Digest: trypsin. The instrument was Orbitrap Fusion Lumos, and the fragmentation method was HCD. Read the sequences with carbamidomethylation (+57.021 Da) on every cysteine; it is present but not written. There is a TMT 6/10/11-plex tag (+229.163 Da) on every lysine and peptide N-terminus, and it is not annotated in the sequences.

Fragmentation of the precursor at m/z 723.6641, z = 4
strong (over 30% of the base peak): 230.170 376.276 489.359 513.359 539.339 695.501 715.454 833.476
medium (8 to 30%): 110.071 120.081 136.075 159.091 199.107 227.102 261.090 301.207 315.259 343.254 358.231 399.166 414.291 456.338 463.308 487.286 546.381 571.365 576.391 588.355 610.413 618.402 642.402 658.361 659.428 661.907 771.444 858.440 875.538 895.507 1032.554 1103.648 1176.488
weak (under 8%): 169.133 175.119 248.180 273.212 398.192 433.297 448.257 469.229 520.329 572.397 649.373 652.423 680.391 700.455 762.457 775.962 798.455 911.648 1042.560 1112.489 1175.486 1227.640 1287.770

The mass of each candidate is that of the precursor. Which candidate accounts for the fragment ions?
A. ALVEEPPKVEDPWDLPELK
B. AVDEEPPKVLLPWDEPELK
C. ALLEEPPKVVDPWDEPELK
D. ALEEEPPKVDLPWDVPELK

Result: A, ALVEEPPKVEDPWDLPELK.

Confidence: 99%
Identified fragments:
m/z 376.276: y1
m/z 489.359: y2
m/z 618.402: y3
m/z 715.454: y4
m/z 358.231: y4++
m/z 301.207: b1
m/z 414.291: b2
m/z 513.359: b3
m/z 642.402: b4
m/z 771.444: b5
m/z 661.907: b8++
m/z 775.962: b10++
m/z 833.476: b11++
m/z 1032.554: b14++
m/z 273.212: a1
m/z 199.107: internal EP-CO
m/z 227.102: internal EP
m/z 399.166: internal DPW
m/z 798.455: internal PKVED
m/z 895.507: internal PPKVED
m/z 159.091: imm. W
m/z 230.170: intact tag